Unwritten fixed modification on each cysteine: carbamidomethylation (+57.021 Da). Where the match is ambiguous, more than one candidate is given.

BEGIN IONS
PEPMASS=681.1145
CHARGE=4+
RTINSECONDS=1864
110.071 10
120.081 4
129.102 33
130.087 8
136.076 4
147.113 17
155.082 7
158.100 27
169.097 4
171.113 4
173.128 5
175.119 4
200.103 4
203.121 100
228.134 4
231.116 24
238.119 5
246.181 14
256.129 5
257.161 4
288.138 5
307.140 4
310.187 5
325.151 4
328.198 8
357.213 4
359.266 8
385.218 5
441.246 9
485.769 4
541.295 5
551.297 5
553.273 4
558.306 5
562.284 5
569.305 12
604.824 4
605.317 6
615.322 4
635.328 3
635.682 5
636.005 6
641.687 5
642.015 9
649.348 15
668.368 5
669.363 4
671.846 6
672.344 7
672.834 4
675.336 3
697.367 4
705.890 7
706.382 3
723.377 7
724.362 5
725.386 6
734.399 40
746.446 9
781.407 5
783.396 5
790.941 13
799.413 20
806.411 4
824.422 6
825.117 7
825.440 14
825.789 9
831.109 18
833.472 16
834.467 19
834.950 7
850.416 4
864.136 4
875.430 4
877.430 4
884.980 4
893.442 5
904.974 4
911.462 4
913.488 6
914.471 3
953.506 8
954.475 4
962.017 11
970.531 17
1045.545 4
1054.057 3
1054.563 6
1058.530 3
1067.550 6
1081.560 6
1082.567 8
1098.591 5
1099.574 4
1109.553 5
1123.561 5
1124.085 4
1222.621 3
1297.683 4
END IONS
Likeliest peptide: MVGAKAGPSPGTSLGLAQQHSGGSSVLVK 0.99
Formula: C116H197N35O38S; Calculated mass: 2720.4279 Da; Explained intensity: 66%; Bond coverage: 20 of 28; Observed mass: 2720.429 Da
Ions assigned:
203.121 a2
734.399 y15^2+
129.102 y1-H2O
231.116 b2
799.413 b9
834.467 y17^2+
831.109 y27^3+
970.531 y10
147.113 y1
833.472 y9
649.348 y13^2+
246.181 y2
790.941 y16^2+
962.017 y20^2+
110.071 immonium H
746.446 y8
441.246 internal-LAQQ
328.198 internal-GAKA
130.087 y1-NH3
359.266 y3
1082.567 y23^2+
705.890 y14^2+
155.082 internal-GP
1054.563 y22^2+ isotope
605.317 y12-NH3^2+
913.488 y19^2+
725.386 y15-H2O^2+
1081.560 y11-NH3
781.407 b9-H2O
256.129 internal-PGT
641.687 y20^3+
1098.591 y11
562.284 b13-H2O^2+
1123.561 b13-H2O
288.138 b3
558.306 b6
238.119 internal-PGT-H2O
604.824 y12-H2O^2+
485.769 y10^2+
864.136 y28^3+
228.134 internal-VGA
171.113 internal-LG
200.103 internal-AQ
884.980 y18^2+
904.974 y19-NH3^2+
615.322 b7
257.161 internal-GAK
1297.683 y13
1054.057 y22^2+

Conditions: Recorded for this sample: run type: standard. Precursor fragmentation: HCD. Origin: chemical peptide synthesis.